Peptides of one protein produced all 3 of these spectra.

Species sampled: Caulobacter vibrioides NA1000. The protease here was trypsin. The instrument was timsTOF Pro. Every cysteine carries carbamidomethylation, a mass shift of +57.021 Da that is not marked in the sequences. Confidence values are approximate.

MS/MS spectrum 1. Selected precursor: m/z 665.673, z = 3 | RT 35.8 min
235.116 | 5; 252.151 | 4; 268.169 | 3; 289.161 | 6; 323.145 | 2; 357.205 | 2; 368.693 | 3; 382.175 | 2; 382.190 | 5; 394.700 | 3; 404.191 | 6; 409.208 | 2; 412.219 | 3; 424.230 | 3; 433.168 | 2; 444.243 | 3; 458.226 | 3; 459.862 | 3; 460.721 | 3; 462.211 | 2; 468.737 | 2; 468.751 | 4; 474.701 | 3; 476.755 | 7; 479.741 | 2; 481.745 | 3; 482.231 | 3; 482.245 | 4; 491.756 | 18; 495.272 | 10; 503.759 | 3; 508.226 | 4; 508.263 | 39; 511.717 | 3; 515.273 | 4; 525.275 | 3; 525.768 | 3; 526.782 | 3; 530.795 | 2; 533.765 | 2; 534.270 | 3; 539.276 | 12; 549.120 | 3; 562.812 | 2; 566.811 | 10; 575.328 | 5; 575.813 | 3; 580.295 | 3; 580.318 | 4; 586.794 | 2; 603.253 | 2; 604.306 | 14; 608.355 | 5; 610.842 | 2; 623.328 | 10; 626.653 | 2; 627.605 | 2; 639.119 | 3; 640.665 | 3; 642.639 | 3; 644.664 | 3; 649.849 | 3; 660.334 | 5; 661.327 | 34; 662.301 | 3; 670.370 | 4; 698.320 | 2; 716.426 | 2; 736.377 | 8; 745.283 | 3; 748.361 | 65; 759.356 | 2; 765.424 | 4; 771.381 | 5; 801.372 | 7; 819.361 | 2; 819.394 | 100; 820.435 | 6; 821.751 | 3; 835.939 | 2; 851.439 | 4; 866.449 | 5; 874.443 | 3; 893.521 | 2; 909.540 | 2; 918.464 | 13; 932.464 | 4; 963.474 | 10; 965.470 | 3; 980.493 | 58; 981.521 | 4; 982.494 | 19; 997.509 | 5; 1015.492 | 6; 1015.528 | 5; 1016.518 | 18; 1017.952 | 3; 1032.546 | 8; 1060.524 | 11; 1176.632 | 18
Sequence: FPHLLSNGNPVASGSLDGGR (0.99)
Explained peaks:
289.16: y3
382.19: b3
404.19: y4
412.22: PVASG internal
481.75: b9-H2O^2+
482.23: b9-NH3^2+
495.27: b4
508.26: y11^2+
539.28: b10^2+
580.30: b11-NH3^2+
604.31: y6
608.36: b5
661.33: y7
748.36: y8
801.37: y9-H2O
819.39: y9
866.45: b8
918.46: y10
963.47: b9-NH3
980.49: b9
997.51: y11-H2O
1015.53: y11
1060.52: b10-NH3
1176.63: b11

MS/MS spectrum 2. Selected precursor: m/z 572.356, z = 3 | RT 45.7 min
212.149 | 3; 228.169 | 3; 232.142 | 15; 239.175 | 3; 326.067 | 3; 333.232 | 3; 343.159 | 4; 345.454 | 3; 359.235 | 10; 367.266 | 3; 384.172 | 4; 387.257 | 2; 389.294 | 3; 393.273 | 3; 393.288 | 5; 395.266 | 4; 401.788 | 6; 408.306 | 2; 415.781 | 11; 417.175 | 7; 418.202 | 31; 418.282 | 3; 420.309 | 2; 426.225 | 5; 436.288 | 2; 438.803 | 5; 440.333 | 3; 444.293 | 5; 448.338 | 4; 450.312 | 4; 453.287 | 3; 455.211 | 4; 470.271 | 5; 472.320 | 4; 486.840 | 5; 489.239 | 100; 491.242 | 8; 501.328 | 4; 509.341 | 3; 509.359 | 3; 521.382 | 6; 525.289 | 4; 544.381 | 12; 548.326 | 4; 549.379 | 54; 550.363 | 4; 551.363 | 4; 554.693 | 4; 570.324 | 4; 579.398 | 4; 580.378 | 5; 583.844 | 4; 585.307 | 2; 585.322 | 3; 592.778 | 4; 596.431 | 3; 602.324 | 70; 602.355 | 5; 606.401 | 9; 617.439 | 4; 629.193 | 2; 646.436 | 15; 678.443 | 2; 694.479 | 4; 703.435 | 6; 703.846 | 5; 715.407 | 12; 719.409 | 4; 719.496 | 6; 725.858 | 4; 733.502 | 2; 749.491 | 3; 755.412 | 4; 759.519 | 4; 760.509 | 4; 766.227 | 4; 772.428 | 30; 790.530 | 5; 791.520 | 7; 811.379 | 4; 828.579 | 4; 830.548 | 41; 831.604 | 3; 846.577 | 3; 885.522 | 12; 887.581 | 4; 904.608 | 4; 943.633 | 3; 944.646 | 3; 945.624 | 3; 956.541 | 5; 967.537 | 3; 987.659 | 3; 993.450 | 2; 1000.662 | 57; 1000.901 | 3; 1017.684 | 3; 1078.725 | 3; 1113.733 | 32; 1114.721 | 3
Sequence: KPLPIPIAIGLLAADGR (0.99)
Explained peaks:
232.14: y2
395.27: IPIA internal
415.78: b8^2+
418.20: y4
418.28: b4-H2O
436.29: b4
470.27: y10-NH3^2+
472.32: b9^2+
489.24: y5
521.38: a5
549.38: b5
583.84: y12^2+
585.31: y6-NH3
602.32: y6
646.44: b6
715.41: y7
755.41: y8-NH3
759.52: b7
772.43: y8
830.55: b8
885.52: y9
943.63: b9
956.54: y10
1000.66: b10
1113.73: b11

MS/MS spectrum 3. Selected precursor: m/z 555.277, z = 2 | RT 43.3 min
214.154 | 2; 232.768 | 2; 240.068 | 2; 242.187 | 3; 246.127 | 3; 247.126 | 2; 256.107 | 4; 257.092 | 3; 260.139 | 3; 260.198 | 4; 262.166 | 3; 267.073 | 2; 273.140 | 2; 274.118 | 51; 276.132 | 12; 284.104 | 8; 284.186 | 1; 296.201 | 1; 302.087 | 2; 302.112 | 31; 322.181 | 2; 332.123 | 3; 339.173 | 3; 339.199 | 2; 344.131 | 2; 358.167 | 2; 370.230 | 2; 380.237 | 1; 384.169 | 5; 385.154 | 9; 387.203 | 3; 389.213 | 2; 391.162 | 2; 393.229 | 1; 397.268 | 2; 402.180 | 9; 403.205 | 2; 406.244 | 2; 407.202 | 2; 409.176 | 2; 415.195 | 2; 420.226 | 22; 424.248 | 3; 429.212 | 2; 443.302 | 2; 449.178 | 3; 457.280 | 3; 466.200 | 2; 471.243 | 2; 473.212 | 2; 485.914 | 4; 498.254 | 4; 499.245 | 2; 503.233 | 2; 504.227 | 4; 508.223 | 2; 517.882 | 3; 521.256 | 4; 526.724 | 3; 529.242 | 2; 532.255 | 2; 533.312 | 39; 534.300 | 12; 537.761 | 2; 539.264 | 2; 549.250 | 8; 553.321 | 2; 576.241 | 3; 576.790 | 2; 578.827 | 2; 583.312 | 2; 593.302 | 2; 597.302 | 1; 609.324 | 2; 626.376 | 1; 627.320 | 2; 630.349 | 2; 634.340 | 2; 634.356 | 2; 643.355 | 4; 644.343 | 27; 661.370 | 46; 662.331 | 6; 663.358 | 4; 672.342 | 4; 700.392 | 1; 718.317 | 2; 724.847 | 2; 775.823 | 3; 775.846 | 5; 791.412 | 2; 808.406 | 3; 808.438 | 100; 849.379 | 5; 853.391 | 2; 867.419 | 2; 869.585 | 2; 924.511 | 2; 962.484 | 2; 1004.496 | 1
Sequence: DWFQLCLK (0.99)
Explained peaks:
242.19: y2-H2O
260.20: y2
274.12: a2
276.13: FQ internal
284.10: b2-H2O
302.11: b2
387.20: LCL internal
402.18: QLC internal
403.21: y3-NH3
420.23: y3
449.18: b3
533.31: y4
549.25: FQLC internal
644.34: y5-NH3
661.37: y5
791.41: y6-NH3
808.44: y6

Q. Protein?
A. Aminopeptidase N (pepN, P37893).

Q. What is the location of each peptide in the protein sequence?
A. FPHLLSNGNPVASGSLDGGR (154-173), DWFQLCLK (314-321), KPLPIPIAIGLLAADGR (481-497).

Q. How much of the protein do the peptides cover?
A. The peptides include 45 of the 863 residues of the protein (5%).